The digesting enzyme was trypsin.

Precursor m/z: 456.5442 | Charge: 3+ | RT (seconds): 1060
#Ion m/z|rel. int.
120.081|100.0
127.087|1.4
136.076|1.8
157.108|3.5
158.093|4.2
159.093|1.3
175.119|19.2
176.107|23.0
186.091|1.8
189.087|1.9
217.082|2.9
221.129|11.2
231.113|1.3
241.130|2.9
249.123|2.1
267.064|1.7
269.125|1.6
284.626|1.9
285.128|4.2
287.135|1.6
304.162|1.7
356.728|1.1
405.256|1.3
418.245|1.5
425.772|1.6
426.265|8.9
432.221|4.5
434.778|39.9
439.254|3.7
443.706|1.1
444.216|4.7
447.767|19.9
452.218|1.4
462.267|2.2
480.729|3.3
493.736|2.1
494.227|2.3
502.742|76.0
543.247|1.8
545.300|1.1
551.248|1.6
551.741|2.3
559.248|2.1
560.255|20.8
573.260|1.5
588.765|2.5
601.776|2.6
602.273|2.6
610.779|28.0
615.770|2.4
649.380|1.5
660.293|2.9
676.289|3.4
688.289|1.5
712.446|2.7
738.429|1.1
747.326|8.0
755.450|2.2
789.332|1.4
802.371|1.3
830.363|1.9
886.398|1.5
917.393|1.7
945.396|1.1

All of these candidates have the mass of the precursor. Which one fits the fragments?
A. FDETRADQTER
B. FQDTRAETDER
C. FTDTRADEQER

C; FTDTRADEQER.

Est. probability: 0.99
Fragment ions:
y1 +R 175.119
y2 +E 304.162
y3 +Q 432.221
y5 +DE 676.289
y6 +A 747.326
y7++ +R 452.218
y8++ +T 502.742
y9++ +D 560.255
y10++ +T 610.779
b2 +FT 249.123
y1-H2O 157.108
y1-NH3 158.093
y2-NH3 287.135
y4-H2O 543.247
y7-NH3 886.398
y7-NH3++ 443.706
y8-H2O++ 493.736
y8-NH3++ 494.227
y9-H2O++ 551.248
y9-NH3++ 551.741
y10-H2O++ 601.776
b2-H2O 231.113
a2 221.129
internal TD-CO 189.087
internal TD 217.082
F immonium 120.081
y10-H2O++ M+1 602.273